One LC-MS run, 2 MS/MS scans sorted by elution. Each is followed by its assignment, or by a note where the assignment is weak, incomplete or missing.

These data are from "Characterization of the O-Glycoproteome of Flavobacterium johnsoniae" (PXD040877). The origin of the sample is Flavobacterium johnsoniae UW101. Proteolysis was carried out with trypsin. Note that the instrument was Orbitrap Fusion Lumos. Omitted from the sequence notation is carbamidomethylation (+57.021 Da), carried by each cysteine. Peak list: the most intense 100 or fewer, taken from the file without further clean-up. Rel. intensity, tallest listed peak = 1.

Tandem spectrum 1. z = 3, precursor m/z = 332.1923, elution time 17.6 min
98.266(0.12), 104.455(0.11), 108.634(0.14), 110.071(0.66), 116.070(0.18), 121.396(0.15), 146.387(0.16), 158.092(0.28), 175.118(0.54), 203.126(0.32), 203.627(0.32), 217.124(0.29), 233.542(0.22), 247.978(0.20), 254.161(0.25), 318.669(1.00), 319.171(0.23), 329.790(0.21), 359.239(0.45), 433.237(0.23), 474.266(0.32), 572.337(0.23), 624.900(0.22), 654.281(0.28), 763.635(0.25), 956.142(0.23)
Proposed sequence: RRHADAIR, moderate, 75%
Labelled peaks: 110.07 [imm. H]; 158.09 [y1-NH3]; 175.12 [y1]; 217.12 [b3-NH3 2+]; 318.67 [b5 2+]; 319.17 [b5 2+ 13C]; 359.24 [y3]; 433.24 [b3-NH3]; 474.27 [y4]

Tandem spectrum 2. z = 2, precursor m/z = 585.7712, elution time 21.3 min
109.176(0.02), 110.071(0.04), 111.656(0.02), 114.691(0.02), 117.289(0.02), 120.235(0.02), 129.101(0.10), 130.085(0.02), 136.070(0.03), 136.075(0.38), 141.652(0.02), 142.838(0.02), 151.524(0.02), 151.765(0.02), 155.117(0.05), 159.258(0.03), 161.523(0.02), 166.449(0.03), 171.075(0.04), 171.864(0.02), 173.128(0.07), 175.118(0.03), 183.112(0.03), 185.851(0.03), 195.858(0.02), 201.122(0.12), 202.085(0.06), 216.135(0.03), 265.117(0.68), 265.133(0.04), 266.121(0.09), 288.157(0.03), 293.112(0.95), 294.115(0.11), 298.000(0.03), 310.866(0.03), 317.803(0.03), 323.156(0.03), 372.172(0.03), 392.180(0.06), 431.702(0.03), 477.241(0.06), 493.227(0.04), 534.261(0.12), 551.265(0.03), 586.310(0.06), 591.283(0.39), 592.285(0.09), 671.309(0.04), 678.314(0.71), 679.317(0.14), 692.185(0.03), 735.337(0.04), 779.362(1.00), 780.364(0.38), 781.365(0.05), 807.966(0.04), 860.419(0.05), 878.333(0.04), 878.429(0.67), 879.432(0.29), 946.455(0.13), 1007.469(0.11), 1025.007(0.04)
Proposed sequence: not identified